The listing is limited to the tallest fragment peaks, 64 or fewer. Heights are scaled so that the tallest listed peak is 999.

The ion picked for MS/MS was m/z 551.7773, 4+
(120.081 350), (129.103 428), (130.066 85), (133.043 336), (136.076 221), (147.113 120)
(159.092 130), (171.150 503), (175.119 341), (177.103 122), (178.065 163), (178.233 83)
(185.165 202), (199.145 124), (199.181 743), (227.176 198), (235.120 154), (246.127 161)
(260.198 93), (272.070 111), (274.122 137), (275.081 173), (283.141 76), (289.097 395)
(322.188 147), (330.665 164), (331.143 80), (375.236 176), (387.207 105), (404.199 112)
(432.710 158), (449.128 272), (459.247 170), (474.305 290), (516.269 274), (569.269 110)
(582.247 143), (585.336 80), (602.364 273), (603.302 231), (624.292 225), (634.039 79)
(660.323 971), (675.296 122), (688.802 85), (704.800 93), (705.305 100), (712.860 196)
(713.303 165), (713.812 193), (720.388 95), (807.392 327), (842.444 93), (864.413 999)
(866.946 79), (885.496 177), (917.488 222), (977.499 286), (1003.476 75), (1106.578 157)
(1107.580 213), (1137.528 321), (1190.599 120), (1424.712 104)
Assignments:
| m/z | ion |
|---|---|
| 133.043 | Imm-C(cam) |
| 159.092 | Imm-W |
| 171.150 | a2 |
| 175.119 | y1 |
| 199.145 | b2 |
| 275.081 | internal-GGC[Carbamidomethyl] |
| 331.143 | internal-C[Carbamidomethyl]VA |
| 375.236 | y3 |
| 459.247 | y7++ |
| 474.305 | y4 |
| 585.336 | y5-NH3 |
| 602.364 | y5 |
| 712.860 | y11++ |
| 917.488 | y7 |
| 1003.476 | y17++ |
| 1190.599 | y9 |
| 1424.712 | y11 |
Matches:
* VVGGC[Carbamidomethyl]VAHPHSWPW[Dioxidation]QVSLR (very low)
Precursor neutral mass: 2203.080 Da

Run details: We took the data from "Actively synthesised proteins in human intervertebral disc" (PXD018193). The sample material stems from Homo sapiens. The sample: material: nucleus pulposus; treatment: ex vivo explant culture with heavy arginine and lysine in hypoxia (1% oxygen); time: 7 days; medium: arginine- and lysine-free alpha-MEM with 10% dialysed FBS, Arg6 and Lys4. Proteins were subjected to digestion with trypsin. MS instrument: Orbitrap Fusion Lumos | fragmentation: HCD.